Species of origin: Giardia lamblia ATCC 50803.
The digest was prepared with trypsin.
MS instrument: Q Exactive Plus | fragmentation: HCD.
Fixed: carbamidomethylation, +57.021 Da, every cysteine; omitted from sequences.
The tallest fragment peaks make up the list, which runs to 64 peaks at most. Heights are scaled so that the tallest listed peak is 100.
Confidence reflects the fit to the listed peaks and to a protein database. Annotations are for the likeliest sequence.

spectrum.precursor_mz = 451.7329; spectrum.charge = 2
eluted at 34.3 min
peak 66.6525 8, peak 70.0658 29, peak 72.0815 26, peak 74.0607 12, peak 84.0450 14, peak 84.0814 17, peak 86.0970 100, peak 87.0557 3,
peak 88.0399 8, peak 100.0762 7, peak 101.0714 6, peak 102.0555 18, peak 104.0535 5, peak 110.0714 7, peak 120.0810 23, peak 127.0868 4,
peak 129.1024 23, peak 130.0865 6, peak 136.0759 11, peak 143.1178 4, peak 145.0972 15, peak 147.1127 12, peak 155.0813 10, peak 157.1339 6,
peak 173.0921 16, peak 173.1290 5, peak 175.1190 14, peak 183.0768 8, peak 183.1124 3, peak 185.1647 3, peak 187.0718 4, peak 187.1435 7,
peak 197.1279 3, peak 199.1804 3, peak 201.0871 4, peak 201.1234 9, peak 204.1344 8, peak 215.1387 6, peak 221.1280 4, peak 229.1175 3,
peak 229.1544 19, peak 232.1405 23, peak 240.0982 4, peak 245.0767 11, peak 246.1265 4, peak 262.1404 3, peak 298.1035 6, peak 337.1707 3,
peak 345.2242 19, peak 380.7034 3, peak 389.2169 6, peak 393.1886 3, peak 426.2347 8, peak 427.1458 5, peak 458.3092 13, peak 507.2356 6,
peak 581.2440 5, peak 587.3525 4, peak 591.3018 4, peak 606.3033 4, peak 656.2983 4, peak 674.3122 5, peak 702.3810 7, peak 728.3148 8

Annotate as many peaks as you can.
175.12 [y1 +R], 232.14 [y2 +G], 345.22 [y3 +I], 458.31 [y4 +L], 587.35 [y5 +E], 702.38 [y6 +D], 201.09 [b2 +EA], 183.08 [b2-H2O], 298.10 [b3-H2O], 427.15 [b4-H2O], 102.06 [a1], 173.09 [a2], 84.05 [imm. E-H2O], 86.10 [imm. L/I], 88.04 [imm. D]

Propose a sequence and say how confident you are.
EADELIGR, probability 0.99

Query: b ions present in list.
b2.

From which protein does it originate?
T-complex protein 1 subunit alpha (GL50803_0091919, E2RTR0, Giardia intestinalis), residues 104 to 111.

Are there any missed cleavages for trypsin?
None present.